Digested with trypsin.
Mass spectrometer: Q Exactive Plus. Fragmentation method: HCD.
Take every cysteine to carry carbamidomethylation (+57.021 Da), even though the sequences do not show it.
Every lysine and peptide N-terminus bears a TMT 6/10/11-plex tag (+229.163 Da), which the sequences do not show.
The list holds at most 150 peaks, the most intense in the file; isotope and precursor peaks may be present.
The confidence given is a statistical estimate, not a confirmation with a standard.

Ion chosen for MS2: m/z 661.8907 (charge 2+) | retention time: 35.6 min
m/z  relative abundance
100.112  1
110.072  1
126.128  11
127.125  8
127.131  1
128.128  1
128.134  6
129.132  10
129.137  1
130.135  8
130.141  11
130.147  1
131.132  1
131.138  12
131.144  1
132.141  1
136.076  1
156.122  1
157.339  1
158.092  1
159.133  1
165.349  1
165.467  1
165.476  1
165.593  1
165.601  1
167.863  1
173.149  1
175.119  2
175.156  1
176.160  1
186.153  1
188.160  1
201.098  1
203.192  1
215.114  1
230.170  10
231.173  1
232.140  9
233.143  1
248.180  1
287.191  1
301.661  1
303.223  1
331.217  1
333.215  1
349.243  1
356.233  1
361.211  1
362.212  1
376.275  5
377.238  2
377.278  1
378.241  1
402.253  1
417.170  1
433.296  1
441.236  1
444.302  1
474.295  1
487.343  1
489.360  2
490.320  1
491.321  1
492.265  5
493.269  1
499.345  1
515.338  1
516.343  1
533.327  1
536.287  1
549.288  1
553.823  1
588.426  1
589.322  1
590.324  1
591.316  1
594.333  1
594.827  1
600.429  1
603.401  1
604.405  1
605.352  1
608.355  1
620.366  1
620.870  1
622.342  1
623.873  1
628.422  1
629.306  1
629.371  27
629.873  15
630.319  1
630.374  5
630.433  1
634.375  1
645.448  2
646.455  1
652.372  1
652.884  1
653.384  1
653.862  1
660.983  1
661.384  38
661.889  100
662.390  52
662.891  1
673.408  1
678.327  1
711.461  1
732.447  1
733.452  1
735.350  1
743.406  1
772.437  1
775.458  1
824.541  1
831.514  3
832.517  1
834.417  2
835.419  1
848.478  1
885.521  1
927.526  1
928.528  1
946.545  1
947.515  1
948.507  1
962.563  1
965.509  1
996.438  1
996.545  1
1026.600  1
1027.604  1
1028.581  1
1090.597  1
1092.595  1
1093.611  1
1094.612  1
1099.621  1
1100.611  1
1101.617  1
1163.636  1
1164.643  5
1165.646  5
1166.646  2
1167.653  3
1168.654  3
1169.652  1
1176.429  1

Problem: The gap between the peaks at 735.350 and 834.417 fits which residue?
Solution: Peak-to-peak difference 99.067; matches valine (V), residue mass 99.068.

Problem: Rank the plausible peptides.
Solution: {"FDGEGVLK": "99%"}

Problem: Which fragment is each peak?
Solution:
* 661.89 = prec 2+
* 662.39 = prec 2+ M+1
* 131.14 = tag reporter
* 126.13 = tag reporter
* 130.14 = tag reporter
* 230.17 = cleaved tag
* 129.13 = tag reporter
* 127.13 = tag reporter
* 130.14 = tag reporter
* 128.13 = tag reporter
* 492.27 = b2
* 376.28 = y1
* 831.51 = y6
* 377.24 = b1
* 489.36 = y2
* 834.42 = b6
* 645.45 = y4
* 678.33 = b4
* 652.88 = prec-H2O 2+
* 628.42 = y4-NH3
* 946.55 = y7
* 653.38 = prec-H2O 2+ M+1
* 127.13 = tag reporter
* 129.14 = tag reporter
* 493.27 = b2 M+1
* 349.24 = a1
* 832.52 = y6 M+1
* 128.13 = tag reporter
* 735.35 = b5
* 231.17 = cleaved tag M+1
* 131.14 = tag reporter
* 928.53 = y7-H2O
* 377.28 = y1 M+1
* 588.43 = y3
* 646.46 = y4 M+1
* 835.42 = b6 M+1
* 549.29 = b3
* 132.14 = tag reporter M+1
* 130.15 = tag reporter
* 131.13 = tag reporter
* 378.24 = b1 M+1
* 662.89 = prec 2+ M+2

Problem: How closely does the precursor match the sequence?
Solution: Calc. m/z 661.8896, error +1.6 ppm.

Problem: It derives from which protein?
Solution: Serine/threonine protein kinase (E8L03_11375, A0ABX6NFZ8), residues 130 to 137.

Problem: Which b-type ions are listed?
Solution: b1, b2, b3, b4, b5 and b6.

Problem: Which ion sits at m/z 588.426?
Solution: Ion y3 is the peak at m/z 588.426: the last 3 residues (VLK), charge 1+.